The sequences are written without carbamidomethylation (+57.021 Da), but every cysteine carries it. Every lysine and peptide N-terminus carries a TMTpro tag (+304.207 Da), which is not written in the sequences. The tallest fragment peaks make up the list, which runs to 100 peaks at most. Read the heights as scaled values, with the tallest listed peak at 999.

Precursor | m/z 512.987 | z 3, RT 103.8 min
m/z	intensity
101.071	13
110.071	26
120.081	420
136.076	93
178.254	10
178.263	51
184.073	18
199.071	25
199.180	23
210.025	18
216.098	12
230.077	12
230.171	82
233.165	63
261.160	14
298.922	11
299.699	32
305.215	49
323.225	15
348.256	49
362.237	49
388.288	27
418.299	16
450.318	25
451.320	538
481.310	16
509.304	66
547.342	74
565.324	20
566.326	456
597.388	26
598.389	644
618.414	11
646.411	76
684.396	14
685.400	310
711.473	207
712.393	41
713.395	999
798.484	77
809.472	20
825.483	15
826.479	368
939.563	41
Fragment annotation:
y1: 451.320
y2: 598.389
y2++: 299.699
y3: 711.473
b1: 362.237
b2: 509.304
b3: 566.326
b4: 713.395
b5: 826.479
b6: 939.563
a2: 481.310
a4: 685.400
a5: 798.484
internal-FI-CO: 233.165
internal-FI: 261.160
F immonium: 120.081
tag ion: 305.215
Peptide call: GFGFILFK
ID confidence: 99%
Competing matches: nothing close
Modifications: only the fixed ones
Chemical formula: C65[13C]14H119N11[15N]4O15
Calculated monoisotopic mass: 1535.9361 Da
Intensity explained: 84%
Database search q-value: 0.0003
From protein: Heterogeneous nuclear ribonucleoprotein A/B (Hnrnpab, Q99020)
Residues: 117-124
Species: Mus musculus
Stretches of unproven order: none

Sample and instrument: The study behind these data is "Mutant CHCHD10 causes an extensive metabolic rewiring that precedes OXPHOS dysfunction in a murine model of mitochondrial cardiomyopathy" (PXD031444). Taxonomy: Mus musculus. The sample: material: heart. Proteolysis was carried out with trypsin. Instrument used: Orbitrap Fusion Lumos. Fragmentation used: HCD.